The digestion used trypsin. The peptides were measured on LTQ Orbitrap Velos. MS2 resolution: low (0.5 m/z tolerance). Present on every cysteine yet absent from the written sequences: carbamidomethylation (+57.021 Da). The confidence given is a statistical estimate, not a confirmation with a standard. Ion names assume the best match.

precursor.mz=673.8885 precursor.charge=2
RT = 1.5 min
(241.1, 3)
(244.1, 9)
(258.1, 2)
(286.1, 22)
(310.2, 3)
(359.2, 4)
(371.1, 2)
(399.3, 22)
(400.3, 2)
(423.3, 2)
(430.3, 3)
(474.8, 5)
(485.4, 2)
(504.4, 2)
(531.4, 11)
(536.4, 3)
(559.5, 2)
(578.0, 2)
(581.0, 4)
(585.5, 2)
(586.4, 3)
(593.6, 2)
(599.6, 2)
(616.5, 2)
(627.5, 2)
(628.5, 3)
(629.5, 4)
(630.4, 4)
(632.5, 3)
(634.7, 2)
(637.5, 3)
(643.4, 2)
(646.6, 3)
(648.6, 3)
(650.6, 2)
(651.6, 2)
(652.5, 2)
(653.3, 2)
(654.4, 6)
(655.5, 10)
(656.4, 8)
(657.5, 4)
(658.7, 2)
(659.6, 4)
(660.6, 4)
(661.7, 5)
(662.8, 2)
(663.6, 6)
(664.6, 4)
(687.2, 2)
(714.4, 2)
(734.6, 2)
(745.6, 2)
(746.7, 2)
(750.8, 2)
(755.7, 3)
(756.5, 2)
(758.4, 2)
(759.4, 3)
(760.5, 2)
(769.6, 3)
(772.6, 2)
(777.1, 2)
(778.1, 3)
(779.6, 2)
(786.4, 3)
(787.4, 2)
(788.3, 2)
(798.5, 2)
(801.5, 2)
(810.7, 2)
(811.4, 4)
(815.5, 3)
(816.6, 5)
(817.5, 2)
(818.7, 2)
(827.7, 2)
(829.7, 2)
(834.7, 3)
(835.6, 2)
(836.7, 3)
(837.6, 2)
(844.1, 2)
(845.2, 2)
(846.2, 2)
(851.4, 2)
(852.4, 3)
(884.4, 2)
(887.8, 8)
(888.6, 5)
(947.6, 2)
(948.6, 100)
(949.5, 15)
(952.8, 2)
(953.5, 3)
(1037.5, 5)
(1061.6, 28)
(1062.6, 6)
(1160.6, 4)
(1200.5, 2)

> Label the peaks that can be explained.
{"b3+": 286.1, "y2+": 310.2, "a4+": 371.1, "b4+": 399.3, "b4+ 13C": 400.3, "y3+": 423.3, "y9++": 531.4, "y4+": 536.4, "b8+": 811.4, "y7+": 851.4, "y8+": 948.6, "y8+ 13C": 949.5, "b10+": 1037.5, "y9+": 1061.6, "y9+ 13C": 1062.6, "y10+": 1160.6}

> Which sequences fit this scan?
- DAVLPAIMLLYK | 0.99

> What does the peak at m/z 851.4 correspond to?
The peak at m/z 851.4 is y7+: the last 7 residues (AIMLLYK), charge 1+.

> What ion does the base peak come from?
The peak at m/z 948.6 comes from y8+, that is, the last 8 residues (PAIMLLYK), charge 1+.

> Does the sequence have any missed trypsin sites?
Count: 0.

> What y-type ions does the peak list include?
y2, y3, y4, y7, y8, y9 and y10.